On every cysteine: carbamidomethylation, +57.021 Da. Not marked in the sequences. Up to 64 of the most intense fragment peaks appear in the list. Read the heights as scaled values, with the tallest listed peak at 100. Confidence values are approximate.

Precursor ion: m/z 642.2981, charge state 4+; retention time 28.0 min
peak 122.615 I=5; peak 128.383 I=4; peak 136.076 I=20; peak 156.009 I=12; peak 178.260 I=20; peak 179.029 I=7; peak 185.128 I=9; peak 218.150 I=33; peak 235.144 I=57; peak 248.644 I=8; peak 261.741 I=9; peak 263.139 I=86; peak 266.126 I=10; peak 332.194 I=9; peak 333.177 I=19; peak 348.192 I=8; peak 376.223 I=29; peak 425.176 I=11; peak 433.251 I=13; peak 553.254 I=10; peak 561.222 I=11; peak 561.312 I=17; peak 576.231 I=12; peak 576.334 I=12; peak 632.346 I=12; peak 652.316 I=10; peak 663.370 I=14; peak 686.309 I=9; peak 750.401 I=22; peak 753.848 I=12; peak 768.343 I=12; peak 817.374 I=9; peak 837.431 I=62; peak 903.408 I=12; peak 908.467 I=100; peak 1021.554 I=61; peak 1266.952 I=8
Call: HQGVMVGM[Oxidation]GQKDSYVGDEAQSK[Carbamyl]R [0.40]
Peak annotations: {"136.076": "immonium Y", "561.312": "y(4)", "433.251": "y(3)", "632.346": "y(5)", "652.316": "b(6)", "553.254": "b(5)", "266.126": "b(2)", "686.309": "b(13)^2+", "817.374": "b(15)^2+"}

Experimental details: Sample from Mus musculus. Sample conditions: material: brain; time: adult; extract: 80S ribosome (monosome) proteins. The protease used was trypsin. Instrument: Orbitrap Fusion Lumos (fragmentation by HCD).